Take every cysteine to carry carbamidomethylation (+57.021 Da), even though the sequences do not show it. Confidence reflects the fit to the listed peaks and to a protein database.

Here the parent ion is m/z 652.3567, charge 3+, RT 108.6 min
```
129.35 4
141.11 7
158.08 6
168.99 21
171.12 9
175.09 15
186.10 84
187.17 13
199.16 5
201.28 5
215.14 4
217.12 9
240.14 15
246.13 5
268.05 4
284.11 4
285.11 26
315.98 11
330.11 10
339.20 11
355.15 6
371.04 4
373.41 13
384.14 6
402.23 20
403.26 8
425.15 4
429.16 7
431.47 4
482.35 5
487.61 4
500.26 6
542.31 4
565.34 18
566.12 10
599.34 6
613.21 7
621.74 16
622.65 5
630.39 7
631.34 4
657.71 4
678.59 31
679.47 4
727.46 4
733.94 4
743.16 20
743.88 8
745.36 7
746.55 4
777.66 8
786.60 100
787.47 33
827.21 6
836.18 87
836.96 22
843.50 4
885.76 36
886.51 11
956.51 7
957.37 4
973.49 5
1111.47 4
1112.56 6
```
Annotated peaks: 168.99 = b2-NH3, 175.09 = y1, 186.10 = b2, 246.13 = y2, 268.05 = b3-NH3, 285.11 = b3, 315.98 = y5^2, 373.41 = y6^2, 402.23 = y3, 500.26 = y4-NH3, 565.34 = y10^2, 621.74 = y11^2, 630.39 = y5, 678.59 = y12^2, 727.46 = y6-H2O, 743.16 = y13^2, 745.36 = y6, 746.55 = y6 M+1, 777.66 = b15^2 or y14-H2O^2, 786.60 = y14^2, 836.18 = y15^2, 885.76 = y16^2, 956.51 = y8-NH3, 957.37 = y8-NH3 M+1, 973.49 = y8
Possible peptides:
1. ANVVSELLGVLDDLDRAR, near certain
Theoretical neutral mass: 1954.0484 Da
Precursor error: -0.0 ppm
Bond coverage: 13 of 17
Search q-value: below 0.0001
Protein: Protein GrpE (grpE, A0QQC9)
Residues: 85-102
Taxon: Mycolicibacterium smegmatis
Measured neutral mass: 1954.048 Da

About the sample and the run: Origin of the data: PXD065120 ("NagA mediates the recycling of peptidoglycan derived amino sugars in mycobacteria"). The sample is from Mycolicibacterium smegmatis. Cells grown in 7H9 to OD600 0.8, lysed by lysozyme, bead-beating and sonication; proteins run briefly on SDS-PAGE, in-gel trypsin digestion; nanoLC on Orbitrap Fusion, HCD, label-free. Sample details: material: whole cells; medium: Middlebrook 7H9; time: mid-exponential phase (OD600 0.8); genotype: nagA deletion mutant. Enzymatic digestion was performed using trypsin. These spectra were measured on Orbitrap Fusion. Fragment masses are of low resolution, good to about 0.5 m/z.